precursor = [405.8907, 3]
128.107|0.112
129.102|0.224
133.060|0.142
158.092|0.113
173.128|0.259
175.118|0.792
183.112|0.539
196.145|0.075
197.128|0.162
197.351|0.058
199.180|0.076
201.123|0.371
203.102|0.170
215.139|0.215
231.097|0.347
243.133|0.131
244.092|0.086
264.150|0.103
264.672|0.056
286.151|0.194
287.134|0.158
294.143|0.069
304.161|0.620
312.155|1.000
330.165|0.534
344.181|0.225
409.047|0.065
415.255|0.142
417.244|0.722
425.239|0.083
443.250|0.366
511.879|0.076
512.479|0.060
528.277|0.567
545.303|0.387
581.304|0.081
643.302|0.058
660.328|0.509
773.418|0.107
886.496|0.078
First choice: VTELIDQLER (prob. 99%)
Formula: C52H90N14O19; Theoretical neutral mass: 1214.6507 Da; Mass error: -0.3 ppm; Matched intensity: 88%
Peak annotations: b3-H2O (312.155), y1 (175.118), y3 (417.244), y2 (304.161), y4-NH3 (528.277), b2-H2O (183.112), b3 (330.165), y5 (660.328), y4 (545.303), b2 (201.123), b4 (443.250), int(TE) (231.097), a2 (173.128), int(TEL) (344.181), int(EL-CO) (215.139), y2-H2O (286.151), int(TE-CO) (203.102), y2-NH3 (287.134), a4 (415.255), int(EL) (243.133), y1-NH3 (158.092), y6 (773.418), y4-H2O²⁺ (264.150), int(DQ) (244.092), b4-H2O (425.239), y7 (886.496), y5-NH3 (643.302)

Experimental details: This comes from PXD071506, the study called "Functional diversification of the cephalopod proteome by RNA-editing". The study covers Homo sapiens and Doryteuthis pealeii. Proteolytic enzyme: trypsin. Spectra were acquired by HCD fragmentation; the instrument was Orbitrap Exploris 480.